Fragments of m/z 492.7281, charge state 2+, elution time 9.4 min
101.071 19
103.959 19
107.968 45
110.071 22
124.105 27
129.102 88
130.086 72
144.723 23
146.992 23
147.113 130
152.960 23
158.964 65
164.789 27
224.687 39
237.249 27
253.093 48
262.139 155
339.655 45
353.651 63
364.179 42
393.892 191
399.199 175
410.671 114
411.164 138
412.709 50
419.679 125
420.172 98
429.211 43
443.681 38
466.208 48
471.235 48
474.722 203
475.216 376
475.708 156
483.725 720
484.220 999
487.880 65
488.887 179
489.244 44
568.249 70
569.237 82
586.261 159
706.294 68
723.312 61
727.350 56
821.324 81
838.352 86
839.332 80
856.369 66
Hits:
* QEGRDHDK [0.98]
Chemical formula: C38H61N15O16 | Calculated monoisotopic mass: 983.4421 Da | Precursor mass error: -0.4 ppm | Matched intensity: 64% | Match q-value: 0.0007 | Order not fixed by the main ion series: Q1-E2, G3-R4
Fragment matches:
a(1)	101.071
immonium H	110.071
y(1)-H2O	129.102
y(1)-NH3	130.086
y(1)	147.113
DH internal	253.093
y(2)	262.139
b(6)-NH3 2+	353.651
y(6) 2+	364.179
y(3)	399.199
b(7)-H2O 2+	410.671
b(7)-NH3 2+	411.164
b(7) 2+	419.679
b(4)	471.235
precursor-H2O 2+	483.725
precursor-NH3 2+	484.220
b(5)-H2O	568.249
b(5)-NH3	569.237
b(5)	586.261
b(6)-NH3	706.294
b(6)	723.312
y(6)	727.350
b(7)-NH3	821.324
b(7)	838.352

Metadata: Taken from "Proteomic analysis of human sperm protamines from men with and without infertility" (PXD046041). Sample: Homo sapiens. Recorded for this sample: material: sperm; extract: acid-extracted protamines, gel bands of protamine 1 and 2. The digesting enzyme was trypsin. Analysis was carried out on Orbitrap Fusion Lumos.